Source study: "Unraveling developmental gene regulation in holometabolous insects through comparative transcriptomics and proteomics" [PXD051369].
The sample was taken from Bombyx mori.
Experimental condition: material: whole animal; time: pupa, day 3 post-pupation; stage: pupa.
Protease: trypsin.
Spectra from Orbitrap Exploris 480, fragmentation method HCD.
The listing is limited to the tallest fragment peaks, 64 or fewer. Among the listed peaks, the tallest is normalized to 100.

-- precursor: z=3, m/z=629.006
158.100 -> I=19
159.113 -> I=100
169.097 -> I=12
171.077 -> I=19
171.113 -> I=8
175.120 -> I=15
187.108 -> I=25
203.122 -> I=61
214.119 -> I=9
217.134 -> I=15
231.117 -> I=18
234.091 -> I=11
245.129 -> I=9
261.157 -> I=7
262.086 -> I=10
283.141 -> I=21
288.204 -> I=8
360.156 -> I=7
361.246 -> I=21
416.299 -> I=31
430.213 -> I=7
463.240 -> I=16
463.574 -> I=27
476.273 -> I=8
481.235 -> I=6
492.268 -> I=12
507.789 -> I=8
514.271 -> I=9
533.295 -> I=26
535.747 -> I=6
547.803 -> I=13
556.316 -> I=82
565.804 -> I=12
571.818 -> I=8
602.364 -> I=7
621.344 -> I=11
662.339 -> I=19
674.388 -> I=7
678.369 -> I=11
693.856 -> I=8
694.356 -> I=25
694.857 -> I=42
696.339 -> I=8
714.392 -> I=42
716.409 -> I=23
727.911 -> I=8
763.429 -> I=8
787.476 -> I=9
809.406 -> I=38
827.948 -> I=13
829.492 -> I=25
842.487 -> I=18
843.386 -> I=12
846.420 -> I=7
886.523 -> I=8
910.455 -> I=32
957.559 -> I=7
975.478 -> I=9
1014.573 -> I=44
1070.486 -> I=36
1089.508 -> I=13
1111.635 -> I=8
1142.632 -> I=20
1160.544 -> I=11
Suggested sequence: MVEAVNVSNVKPTQAAAR [near certain, 99%]
PTMs: none | Formula: C79H137N25O26S | Theoretical neutral mass: 1883.9887 Da | Measured neutral mass: 1883.996 Da | Order taken from the database: M1-V2, N6-V7, S8-V10, P12-A17
Annotated peaks:
y(1) 175.12
a(2) 203.12
AAA internal 214.12
b(2) 231.12
b(3) 360.16
y(11) 2+ 571.82
y(13) 2+ 678.37
y(7) 714.39
y(14) 2+ 727.91
y(15) 2+ 763.43
y(16) 2+ 827.95
y(8) 842.49
y(11) 1142.63
Probable second peptide in the scan: FPGQLNADLRK/2 at m/z 629.85, with b(2) 245.13, y(3) 416.30, y(5) 602.36, y(6) 716.41, y(7) 829.49, y(9) 1014.57